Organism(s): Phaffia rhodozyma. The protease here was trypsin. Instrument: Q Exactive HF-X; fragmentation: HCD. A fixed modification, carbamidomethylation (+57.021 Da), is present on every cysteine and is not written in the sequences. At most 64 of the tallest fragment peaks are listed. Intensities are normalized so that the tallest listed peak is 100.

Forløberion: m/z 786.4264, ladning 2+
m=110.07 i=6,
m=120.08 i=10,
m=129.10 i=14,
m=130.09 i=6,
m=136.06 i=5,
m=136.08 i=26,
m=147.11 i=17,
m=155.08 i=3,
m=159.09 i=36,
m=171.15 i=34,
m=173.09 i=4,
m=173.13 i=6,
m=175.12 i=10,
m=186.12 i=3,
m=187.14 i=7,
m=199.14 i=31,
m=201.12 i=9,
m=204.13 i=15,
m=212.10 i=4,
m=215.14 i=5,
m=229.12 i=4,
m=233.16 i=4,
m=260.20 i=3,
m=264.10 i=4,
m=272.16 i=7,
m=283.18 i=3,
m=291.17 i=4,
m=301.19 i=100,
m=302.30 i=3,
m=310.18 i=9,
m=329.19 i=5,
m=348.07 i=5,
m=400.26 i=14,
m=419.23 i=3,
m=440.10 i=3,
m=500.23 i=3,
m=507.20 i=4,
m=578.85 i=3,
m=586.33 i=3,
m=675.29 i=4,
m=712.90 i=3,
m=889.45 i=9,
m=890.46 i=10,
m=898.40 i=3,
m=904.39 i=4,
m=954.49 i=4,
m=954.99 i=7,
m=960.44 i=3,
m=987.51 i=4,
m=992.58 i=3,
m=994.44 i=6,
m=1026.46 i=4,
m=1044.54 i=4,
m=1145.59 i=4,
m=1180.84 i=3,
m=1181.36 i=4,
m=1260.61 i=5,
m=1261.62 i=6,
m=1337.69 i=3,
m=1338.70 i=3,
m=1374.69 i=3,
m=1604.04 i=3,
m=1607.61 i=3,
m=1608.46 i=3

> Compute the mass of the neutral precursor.
A neutral mass of 1570.838 Da follows from (m/z − 1.00728) × 2.

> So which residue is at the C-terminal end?
Lysine, written K.

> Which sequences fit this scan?
VVLDTGSSNLWVPGK
Reliability: near certain, 99%
Other contenders: -

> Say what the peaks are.
y1-H2O 129.10
y1-NH3 130.09
y1 147.11
int(PG) 155.08
W immonium 159.09
a2 171.15
y2-H2O 186.12
b2 199.14
int(LD-CO) 201.12
y2 204.13
int(LD) 229.12
y3-H2O 283.18
y3 301.19
y4 400.26
y5 586.33
y9 987.51
y10 1044.54
y11 1145.59
y12 1260.61
y12 iso1 1261.62

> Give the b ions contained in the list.
b2.